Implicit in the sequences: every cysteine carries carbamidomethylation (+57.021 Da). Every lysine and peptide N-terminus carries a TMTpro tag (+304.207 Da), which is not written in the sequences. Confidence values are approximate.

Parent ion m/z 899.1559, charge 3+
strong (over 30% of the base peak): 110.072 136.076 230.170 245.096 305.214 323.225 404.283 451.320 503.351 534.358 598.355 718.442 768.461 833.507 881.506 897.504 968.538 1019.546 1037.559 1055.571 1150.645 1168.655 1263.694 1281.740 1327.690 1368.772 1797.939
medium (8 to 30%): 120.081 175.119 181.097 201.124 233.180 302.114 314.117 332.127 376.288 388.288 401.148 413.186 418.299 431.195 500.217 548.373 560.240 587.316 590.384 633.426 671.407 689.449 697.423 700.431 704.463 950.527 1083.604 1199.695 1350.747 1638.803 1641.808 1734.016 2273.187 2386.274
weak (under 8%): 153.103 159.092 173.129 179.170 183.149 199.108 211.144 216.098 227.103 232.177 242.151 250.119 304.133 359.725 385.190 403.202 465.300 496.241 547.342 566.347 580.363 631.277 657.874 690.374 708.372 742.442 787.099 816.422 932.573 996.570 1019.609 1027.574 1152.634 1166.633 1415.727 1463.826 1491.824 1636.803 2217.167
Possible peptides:
- VVSQYSSLLSPM[Oxidation]SVEAVM[Oxidation]K 99%
Theoretical neutral mass: 2694.4469 Da; Protein's organism: Python bivittatus; Observed mass: 2694.446 Da; Residues the ladder does not order: P11-M12
Identified fragments: 136.076 [imm. Y], 173.129 [int. SL-CO], 201.124 [int. SL], 216.098 [int. SQ], 245.096 [int. PM[Oxidation]], 305.214 [cleaved tag], 314.117 [int. SPM[Oxidation]-H2O], 332.127 [int. SPM[Oxidation]], 376.288 [a_1], 404.283 [b_1], 431.195 [int. PM[Oxidation]SV], 451.320 [y_1], 503.351 [b_2], 534.358 [y_2-CH4SO], 560.240 [int. PM[Oxidation]SVE], 590.384 [b_3], 598.355 [y_2], 631.277 [int. PM[Oxidation]SVEA], 633.426 [y_3-CH4SO], 697.423 [y_3], 700.431 [b_4-H2O], 704.463 [y_4-CH4SO], 718.442 [b_4], 768.461 [y_4], 833.507 [y_5-CH4SO], 881.506 [b_5], 897.504 [y_5], 932.573 [y_6-CH4SO], 950.527 [b_6-H2O], 968.538 [b_6], 996.570 [y_6], 1019.609 [y_7-CH4SO], 1027.574 [a_7], 1037.559 [b_7-H2O], 1055.571 [b_7], 1083.604 [y_7], 1150.645 [b_8-H2O], 1166.633 [y_8-CH4SO], 1168.655 [b_8], 1263.694 [y_9-CH4SO], 1281.740 [b_9], 1327.690 [y_9], 1350.747 [b_10-H2O], 1368.772 [b_10], 1463.826 [y_11-CH4SO], 1797.939 [y_14-NH3]

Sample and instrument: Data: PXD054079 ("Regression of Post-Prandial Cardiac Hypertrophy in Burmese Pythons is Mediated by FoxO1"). Sample species: Python bivittatus. Sample conditions: material: heart ventricle tissue; mixed: pooled feeding timepoints (TMT multiplex). Proteins were digested with trypsin. The measurements were made on Q Exactive HF-X. Fragments with a clear isotope pattern were recalculated as singly charged ions.